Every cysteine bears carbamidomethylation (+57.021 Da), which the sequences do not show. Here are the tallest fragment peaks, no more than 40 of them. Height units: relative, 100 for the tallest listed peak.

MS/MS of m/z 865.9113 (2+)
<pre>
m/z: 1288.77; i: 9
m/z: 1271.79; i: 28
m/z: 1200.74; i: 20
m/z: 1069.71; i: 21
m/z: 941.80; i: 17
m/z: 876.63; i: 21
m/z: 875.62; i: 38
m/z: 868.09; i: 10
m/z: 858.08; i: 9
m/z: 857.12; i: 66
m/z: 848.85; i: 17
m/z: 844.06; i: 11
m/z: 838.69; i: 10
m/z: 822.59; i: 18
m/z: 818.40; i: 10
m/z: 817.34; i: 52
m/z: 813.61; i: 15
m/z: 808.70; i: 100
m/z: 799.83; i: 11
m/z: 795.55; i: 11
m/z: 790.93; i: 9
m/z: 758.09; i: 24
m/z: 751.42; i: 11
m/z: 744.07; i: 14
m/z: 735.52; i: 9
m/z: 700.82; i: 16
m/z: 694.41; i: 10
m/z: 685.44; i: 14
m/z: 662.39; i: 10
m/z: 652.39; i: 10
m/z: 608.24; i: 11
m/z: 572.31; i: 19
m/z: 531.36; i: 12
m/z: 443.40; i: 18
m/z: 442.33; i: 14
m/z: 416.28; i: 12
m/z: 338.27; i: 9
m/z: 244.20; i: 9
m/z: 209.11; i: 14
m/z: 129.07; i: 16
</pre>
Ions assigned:
443.40,y4+
572.31,y5+
685.44,y6+
813.61,y7+
1069.71,y9+
1200.74,y10+
1271.79,y11+
700.82,y12++
758.09,y13++
822.59,y14++
531.36,b5+
662.39,b6+
1288.77,b11+
808.70,b14++
795.55,y7-H2O+
442.33,b4-H2O+
857.12,p-H2O++
Rank 1: SEDKAMQQQIEGRNP
Estimated confidence: 99%
Modifications: none
Monoisotopic mass: 1729.8053 Da
Matched intensity: 55%
Observed mass: 1729.808 Da

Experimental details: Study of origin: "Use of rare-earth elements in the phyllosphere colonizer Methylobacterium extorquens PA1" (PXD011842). Source species: Methylorubrum extorquens PA1. The sample: strain: PA1; material: bacterial cells. Proteins were digested with trypsin. How were the spectra acquired? On Orbitrap Fusion, using HCD. Fragments were measured at unit resolution, so match them within 0.5 m/z.